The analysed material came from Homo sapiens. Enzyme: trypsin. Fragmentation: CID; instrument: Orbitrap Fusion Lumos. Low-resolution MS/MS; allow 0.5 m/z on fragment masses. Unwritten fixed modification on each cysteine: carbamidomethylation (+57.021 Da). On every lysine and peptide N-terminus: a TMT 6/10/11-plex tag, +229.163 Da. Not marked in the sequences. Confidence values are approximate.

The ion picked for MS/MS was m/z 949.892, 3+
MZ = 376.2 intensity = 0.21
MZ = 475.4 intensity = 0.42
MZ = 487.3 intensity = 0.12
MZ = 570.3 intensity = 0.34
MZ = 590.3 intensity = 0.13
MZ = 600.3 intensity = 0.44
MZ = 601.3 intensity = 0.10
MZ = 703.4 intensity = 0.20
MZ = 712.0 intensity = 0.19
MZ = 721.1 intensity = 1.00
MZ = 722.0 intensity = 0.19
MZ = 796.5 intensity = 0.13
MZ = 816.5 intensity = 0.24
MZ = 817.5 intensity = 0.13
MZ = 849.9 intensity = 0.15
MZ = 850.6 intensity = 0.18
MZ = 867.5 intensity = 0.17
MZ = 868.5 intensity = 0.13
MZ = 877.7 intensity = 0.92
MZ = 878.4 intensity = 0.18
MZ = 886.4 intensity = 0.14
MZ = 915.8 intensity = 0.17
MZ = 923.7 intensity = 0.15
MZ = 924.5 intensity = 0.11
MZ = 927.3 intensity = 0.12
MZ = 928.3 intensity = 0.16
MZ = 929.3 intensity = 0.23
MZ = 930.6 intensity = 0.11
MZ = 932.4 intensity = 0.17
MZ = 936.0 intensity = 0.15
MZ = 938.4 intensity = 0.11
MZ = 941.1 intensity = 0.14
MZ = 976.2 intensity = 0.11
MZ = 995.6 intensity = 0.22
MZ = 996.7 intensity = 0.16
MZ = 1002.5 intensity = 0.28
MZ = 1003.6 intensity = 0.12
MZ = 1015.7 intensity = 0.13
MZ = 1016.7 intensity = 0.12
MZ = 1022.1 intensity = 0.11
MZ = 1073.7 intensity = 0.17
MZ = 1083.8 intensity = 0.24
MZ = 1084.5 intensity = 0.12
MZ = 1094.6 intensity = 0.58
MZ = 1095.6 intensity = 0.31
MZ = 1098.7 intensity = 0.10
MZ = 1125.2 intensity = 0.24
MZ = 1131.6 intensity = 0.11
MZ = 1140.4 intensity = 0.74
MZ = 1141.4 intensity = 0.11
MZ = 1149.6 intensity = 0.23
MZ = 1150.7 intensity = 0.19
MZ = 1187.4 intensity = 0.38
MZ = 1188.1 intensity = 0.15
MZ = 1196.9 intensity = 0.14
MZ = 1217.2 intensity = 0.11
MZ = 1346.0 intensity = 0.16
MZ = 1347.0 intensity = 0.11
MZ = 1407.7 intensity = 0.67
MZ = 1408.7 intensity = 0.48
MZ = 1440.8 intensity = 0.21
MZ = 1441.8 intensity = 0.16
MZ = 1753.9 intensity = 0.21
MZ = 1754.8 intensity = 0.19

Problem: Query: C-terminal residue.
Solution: Lysine (K).

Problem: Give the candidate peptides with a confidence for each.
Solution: {"SVALPVAQVPTDPGHFSVLLDVK": 0.99}

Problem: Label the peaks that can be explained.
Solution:
ion	m/z
y1	376.2
y2	475.4
b3	487.3
y3	590.3
b4	600.3
b4 13C	601.3
y4	703.4
y11 2+	721.1
b6	796.5
y5	816.5
y5 13C	817.5
b15 2+	849.9
b7	867.5
y14 2+	877.7
b16 2+	923.7
y15 2+	927.3
b8	995.6
b8 13C	996.7
y7	1002.5
y7 13C	1003.6
b9	1094.6
b9 13C	1095.6
y8-H2O	1131.6
y8	1149.6
y8 13C	1150.7
b21 2+	1187.4
b12	1407.7
b12 13C	1408.7
y11	1440.8
y11 13C	1441.8
y14	1753.9
y14 13C	1754.8

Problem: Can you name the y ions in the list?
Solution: y1, y2, y3, y4, y5, y7, y8, y11, y14 and y15.

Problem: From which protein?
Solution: Heat shock protein beta-6 (HSPB6, O14558), residues 59 to 81.